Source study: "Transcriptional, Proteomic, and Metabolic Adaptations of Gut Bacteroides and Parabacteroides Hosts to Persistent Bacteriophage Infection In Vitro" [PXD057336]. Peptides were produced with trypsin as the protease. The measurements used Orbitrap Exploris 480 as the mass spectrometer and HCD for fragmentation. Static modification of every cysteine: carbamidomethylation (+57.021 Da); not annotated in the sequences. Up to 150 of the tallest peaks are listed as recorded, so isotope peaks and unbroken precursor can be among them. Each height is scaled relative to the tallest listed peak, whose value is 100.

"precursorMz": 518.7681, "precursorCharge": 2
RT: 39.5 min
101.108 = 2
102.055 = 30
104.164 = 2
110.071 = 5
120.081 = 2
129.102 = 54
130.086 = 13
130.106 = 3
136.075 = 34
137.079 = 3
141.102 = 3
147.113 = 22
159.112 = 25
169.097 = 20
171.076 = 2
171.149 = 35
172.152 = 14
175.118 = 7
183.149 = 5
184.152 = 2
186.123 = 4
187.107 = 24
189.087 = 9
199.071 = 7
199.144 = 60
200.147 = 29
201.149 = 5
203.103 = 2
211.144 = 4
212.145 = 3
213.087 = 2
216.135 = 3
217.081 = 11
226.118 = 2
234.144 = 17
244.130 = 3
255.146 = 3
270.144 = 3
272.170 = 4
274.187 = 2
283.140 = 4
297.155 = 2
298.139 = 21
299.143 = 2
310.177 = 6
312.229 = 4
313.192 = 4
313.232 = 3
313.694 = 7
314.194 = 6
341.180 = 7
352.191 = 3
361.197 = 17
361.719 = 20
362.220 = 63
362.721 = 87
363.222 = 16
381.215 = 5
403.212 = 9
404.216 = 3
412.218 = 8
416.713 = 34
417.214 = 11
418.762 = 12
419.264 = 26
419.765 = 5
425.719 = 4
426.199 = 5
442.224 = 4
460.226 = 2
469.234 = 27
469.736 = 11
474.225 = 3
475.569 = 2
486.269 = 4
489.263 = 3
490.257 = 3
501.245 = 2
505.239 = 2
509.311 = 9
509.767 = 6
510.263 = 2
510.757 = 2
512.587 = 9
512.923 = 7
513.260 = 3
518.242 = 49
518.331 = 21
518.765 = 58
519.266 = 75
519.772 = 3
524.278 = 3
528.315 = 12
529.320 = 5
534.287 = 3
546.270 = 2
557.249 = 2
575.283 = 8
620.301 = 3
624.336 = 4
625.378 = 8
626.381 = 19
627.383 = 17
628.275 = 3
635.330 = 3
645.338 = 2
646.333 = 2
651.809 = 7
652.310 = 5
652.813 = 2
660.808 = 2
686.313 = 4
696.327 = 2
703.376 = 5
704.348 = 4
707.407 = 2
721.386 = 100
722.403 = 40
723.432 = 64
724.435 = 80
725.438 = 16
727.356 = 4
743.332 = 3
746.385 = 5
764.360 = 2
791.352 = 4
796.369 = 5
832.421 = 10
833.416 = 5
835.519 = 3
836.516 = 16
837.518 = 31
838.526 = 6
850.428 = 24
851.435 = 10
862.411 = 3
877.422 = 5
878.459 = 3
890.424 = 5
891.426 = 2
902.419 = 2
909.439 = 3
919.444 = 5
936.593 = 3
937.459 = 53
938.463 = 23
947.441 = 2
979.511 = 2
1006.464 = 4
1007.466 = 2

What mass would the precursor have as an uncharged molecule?
1035.522 Da. Working: subtract the proton mass 1.00728 from the m/z, then multiply by 2.

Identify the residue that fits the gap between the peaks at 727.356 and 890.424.
Gap: 163.068 | Match: tyrosine (Y) | Residue mass: 163.063

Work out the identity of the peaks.
y1 +K	147.113
y2 +Y	310.177
y3 +A	381.215
y4 +K	509.311
y5 +D	624.336
y6 +P	721.386
y6^2	361.197
y7 +E	850.428
y7^2	425.719
y8 +S	937.459
y8^2	469.234
b2 +VS	187.107
b7	727.356
b8 +Y	890.424
y1-H2O	129.102
y1-NH3	130.086
y6-H2O	703.376
y6-H2O^2	352.191
y7-H2O	832.421
y7-H2O^2	416.713
y8-H2O	919.444
y8-H2O^2	460.226
b2-H2O	169.097
b3-H2O	298.139
a2	159.112
precursor-H2O^2	509.767
precursor^2	518.765
int. PDK	341.180
int. PDKA	412.218
int. PDKAY	575.283
immonium K	101.108
immonium E	102.055
immonium Y	136.075
y1-H2O isotope	130.106
immonium Y isotope	137.079
b3-H2O isotope	299.143
y7-H2O^2 isotope	417.214
y8^2 isotope	469.736
precursor^2 isotope	519.266
precursor^2 2nd isotope	519.772
y7 isotope	851.435
b8 isotope	891.426
y8 isotope	938.463

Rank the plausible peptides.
{"VSEPDKAYK": 0.99}

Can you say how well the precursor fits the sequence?
theoretical_mz=518.7691; error=-2.0 ppm.

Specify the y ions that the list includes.
y1, y2, y3, y4, y5, y6, y7 and y8.

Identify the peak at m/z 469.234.
The peak at m/z 469.234 is y8^2: the last 8 residues (SEPDKAYK), charge 2+.

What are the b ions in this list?
b2, b7 and b8.